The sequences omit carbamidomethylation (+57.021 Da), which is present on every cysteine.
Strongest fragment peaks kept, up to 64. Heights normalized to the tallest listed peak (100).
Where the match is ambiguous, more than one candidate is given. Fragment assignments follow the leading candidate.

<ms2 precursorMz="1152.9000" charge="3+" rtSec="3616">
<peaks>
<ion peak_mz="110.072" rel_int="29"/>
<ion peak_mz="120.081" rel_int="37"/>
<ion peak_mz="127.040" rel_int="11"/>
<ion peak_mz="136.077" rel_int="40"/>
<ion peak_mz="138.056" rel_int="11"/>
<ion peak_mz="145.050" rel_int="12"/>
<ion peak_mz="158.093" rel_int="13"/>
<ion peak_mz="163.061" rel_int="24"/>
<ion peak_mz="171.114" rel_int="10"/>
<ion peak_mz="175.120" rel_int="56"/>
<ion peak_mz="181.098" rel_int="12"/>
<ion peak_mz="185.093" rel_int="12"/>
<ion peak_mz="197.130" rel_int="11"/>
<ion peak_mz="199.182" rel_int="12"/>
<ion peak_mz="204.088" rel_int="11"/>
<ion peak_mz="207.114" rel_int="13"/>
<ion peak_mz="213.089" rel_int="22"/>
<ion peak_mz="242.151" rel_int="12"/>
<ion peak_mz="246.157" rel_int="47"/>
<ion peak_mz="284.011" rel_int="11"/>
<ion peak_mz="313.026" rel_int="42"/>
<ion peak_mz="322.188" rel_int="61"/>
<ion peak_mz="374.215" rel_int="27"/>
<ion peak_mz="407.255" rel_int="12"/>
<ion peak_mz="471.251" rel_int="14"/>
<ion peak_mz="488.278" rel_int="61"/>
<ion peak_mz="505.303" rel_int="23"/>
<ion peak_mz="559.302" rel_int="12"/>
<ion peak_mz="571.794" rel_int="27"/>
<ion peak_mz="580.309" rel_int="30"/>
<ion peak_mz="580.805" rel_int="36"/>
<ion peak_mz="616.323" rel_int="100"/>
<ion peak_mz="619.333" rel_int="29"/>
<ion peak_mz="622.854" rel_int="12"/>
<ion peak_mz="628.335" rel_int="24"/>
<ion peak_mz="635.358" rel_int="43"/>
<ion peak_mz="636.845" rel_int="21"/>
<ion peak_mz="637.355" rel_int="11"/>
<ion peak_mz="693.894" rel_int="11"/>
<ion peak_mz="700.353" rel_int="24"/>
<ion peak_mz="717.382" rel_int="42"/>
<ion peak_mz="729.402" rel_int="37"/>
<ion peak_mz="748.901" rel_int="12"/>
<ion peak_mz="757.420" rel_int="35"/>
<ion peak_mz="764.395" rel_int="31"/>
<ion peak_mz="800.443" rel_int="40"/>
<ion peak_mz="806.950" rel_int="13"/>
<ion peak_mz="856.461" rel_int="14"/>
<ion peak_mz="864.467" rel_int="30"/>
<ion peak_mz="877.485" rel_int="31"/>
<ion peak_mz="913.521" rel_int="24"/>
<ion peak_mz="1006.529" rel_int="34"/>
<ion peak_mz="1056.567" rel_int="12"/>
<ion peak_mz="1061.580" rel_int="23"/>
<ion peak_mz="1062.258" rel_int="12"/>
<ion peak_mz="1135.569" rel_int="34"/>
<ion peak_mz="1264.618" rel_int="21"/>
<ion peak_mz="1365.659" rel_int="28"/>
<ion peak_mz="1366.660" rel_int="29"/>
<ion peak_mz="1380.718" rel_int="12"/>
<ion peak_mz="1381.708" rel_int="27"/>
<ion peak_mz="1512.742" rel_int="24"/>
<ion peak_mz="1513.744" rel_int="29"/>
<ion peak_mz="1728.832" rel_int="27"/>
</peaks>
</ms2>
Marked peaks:
  175.120 y(1)
  246.157 y(2)
  488.278 y(4)
  635.358 y(5)
  764.395 y(6)
  877.485 y(7)
  1006.529 y(8)
  1135.569 y(9)
  1264.618 y(10)
  1365.659 y(11)
  1512.742 y(12)
  1728.832 y(14)
  580.805 b(10)(2+)
  693.894 b(12)(2+)
  158.093 y(1)-NH3
  471.251 y(4)-NH3
  700.353 b(6)-H2O
  571.794 b(10)-H2O(2+)
  628.335 b(11)-H2O(2+)
  748.901 b(13)-H2O(2+)
  856.461 b(15)-NH3(2+)
  407.255 RLH internal
  110.072 H immonium
  120.081 F immonium
  1366.660 y(11) 13C
  1513.744 y(12) 13C
Top hit: (+42.01)-GRLHPDLQSNLLQVDSEFTEEEIEFLEAR
How sure: 0.90
Modified residues: acetylation on the N-terminus
Molecular formula: C151H234N40O53
Mass error: -1.8 ppm
Matched intensity: 45%
Protein match: Glutathione hydrolase 7 (GGT7, Q9UJ14)
Position in protein: 594-622
Species: Homo sapiens
Neutral mass: 3455.678 Da
Order not shown by the fragments: G1-N10, Q13-D15, S16-E17, L26-E27

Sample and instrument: The specimen is from Homo sapiens. Digestion protease: trypsin. Frag. method: HCD.